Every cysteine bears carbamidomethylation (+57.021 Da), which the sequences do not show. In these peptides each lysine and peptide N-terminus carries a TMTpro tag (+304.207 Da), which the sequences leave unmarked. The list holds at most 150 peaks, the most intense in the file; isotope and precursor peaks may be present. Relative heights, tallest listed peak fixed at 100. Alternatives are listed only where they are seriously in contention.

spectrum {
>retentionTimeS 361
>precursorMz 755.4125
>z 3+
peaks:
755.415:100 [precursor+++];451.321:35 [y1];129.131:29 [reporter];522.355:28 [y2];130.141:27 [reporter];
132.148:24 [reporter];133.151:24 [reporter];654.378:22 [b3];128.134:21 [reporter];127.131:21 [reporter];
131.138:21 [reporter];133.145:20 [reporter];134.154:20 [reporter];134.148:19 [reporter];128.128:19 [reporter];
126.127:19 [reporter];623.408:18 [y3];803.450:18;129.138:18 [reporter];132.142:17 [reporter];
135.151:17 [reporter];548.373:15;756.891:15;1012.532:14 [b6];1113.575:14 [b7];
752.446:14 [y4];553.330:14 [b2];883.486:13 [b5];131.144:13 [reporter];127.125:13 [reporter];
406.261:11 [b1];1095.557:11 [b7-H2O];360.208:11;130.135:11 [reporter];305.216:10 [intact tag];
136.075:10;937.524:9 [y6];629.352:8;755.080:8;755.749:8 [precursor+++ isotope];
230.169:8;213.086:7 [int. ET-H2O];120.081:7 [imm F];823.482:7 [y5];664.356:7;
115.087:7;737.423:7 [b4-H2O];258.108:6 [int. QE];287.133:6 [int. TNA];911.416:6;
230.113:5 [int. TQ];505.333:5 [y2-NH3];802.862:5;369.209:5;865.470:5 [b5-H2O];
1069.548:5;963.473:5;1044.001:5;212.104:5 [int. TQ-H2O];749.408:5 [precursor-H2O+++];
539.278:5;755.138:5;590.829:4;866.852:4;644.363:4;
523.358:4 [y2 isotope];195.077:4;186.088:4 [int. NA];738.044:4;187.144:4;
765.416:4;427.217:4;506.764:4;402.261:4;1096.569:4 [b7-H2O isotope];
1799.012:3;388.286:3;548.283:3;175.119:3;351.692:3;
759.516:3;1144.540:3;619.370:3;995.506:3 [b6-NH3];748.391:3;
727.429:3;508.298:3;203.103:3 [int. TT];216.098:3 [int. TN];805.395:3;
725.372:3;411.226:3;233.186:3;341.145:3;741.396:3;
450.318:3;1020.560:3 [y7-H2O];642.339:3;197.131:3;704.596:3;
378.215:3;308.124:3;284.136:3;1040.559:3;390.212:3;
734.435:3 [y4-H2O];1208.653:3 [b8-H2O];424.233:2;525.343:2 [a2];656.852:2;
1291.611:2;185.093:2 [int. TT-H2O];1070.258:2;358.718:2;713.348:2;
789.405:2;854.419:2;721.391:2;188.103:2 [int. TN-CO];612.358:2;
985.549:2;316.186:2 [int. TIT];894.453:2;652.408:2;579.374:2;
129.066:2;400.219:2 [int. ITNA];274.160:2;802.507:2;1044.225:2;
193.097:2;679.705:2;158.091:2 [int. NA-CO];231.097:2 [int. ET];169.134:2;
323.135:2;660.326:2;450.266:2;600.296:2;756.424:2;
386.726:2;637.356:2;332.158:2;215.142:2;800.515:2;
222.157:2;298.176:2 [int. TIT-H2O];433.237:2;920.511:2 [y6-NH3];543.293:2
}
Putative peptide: TFTTQETITNAETAK
Estimated probability: 0.99
Modifications: only the fixed ones
Elemental formula: C86[13C]14H164N20[15N]4O34
Calculated mass: 2263.2193 Da
Precursor error: -1.6 ppm
Bonds covered: 12 of 14
Protein: Glucose-6-phosphate isomerase (GPI, P06744)
Protein positions: 212-226
Taxon: Homo sapiens
Order not shown by the fragments: T4-Q5, I8-T9

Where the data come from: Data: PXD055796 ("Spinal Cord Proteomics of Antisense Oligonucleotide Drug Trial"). The sample comes from Homo sapiens. Conditions of this sample: run type: fraction series; material: spinal cord tissue; extract: high-pH reversed-phase peptide fraction; fraction: 87. The digesting enzyme was trypsin. The measurements used Orbitrap Astral as the mass spectrometer and HCD for fragmentation.